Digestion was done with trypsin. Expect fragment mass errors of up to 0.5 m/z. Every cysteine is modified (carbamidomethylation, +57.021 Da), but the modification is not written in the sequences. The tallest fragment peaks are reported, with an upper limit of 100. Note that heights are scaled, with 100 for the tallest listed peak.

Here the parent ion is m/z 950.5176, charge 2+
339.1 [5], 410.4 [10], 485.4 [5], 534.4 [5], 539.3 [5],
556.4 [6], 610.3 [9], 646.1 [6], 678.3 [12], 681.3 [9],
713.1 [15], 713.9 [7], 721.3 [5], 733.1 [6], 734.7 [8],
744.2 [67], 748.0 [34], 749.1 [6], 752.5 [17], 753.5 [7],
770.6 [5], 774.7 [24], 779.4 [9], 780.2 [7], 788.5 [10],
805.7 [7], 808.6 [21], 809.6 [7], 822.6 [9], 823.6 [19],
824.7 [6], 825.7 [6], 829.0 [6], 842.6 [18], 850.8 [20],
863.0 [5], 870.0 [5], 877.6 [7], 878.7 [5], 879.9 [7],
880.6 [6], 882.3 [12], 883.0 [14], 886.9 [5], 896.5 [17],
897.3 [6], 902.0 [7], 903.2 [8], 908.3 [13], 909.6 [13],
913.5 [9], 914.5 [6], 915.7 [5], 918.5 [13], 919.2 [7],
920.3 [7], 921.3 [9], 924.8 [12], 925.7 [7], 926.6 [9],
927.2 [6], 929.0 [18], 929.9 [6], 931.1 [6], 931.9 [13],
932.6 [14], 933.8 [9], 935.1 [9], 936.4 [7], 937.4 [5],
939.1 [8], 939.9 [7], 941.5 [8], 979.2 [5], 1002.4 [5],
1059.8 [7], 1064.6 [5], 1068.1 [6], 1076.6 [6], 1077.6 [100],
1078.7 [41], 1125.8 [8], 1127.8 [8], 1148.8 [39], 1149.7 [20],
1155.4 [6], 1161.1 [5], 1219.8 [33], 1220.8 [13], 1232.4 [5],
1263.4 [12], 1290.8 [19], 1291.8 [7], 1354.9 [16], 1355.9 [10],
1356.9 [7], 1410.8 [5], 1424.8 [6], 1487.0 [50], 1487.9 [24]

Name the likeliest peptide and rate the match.
AEAAAPVAAAPATPHAEVKK [secure, 99%]

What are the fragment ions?
* 485.4 = y(4)-H2O
* 556.4 = y(5)-H2O
* 610.3 = b(7) or y(12)²⁺
* 646.1 = y(13)²⁺
* 681.3 = b(8)
* 744.2 = y(15)²⁺
* 752.5 = b(9)
* 753.5 = b(9)+i
* 808.6 = y(7)
* 809.6 = y(7)+i
* 823.6 = b(10)
* 824.7 = b(10)+i
* 850.8 = y(18)²⁺
* 909.6 = y(8)
* 1059.8 = y(10)-H2O
* 1064.6 = a(13)
* 1077.6 = y(10)
* 1078.7 = y(10)+i
* 1148.8 = y(11)
* 1149.7 = y(11)+i
* 1219.8 = y(12)
* 1220.8 = y(12)+i
* 1290.8 = y(13)
* 1291.8 = y(13)+i
* 1487.0 = y(15)
* 1487.9 = y(15)+i

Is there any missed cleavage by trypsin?
The enzyme failed to cut after K19, giving a count of 1.

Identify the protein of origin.
alcohol dehydrogenase (adhE, Q1RS84), residues 54 to 73 (shared; other genes: 1).